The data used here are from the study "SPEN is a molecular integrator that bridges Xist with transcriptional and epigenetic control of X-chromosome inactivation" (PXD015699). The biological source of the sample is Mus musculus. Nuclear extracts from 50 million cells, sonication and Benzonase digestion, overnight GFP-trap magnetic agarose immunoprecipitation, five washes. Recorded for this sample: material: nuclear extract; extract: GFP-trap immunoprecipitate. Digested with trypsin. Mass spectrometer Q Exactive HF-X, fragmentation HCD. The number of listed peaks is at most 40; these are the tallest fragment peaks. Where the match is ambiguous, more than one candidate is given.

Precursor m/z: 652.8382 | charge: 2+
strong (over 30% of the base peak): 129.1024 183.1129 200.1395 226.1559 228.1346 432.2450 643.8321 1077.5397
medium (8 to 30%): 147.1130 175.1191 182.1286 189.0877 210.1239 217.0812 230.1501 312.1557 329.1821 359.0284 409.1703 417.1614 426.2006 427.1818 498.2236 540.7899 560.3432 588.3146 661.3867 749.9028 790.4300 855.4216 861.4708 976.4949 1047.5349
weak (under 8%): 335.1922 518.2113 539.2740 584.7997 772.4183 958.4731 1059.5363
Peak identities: 335.1922 (y3 +KST), 432.2450 (y4 +P), 560.3432 (y5 +K), 661.3867 (y6 +T), 790.4300 (y7 +E), 861.4708 (y8 +A), 976.4949 (y9 +D), 1077.5397 (y10 +T), 539.2740 (y10++), 228.1346 (b2 +QV), 329.1821 (b3 +T), 189.0877 (y2-H2O), 772.4183 (y7-H2O), 1059.5363 (y10-H2O), 210.1239 (b2-H2O), 312.1557 (b3-NH3), 426.2006 (b4-H2O), 427.1818 (b4-NH3), 498.2236 (b5-NH3), 855.4216 (b8-H2O), 540.7899 (b10-H2O++), 584.7997 (b11-NH3++), 200.1395 (a2), 643.8321 (prec-H2O++), 217.0812 (int(TD)), 226.1559 (int(KP)), 230.1501 (int(TK)), 417.1614 (int(TDAE))
Suggested sequence: QVTDAETKPKST, probability 99%
PTMs: none; Molecular formula: C54H93N15O22; Precursor mass error: -0.1 ppm; Backbone bonds with an ion: 8 of 11; Observed mass: 1303.662 Da; Residues whose order the peaks leave open: Q1-V2, K10-T12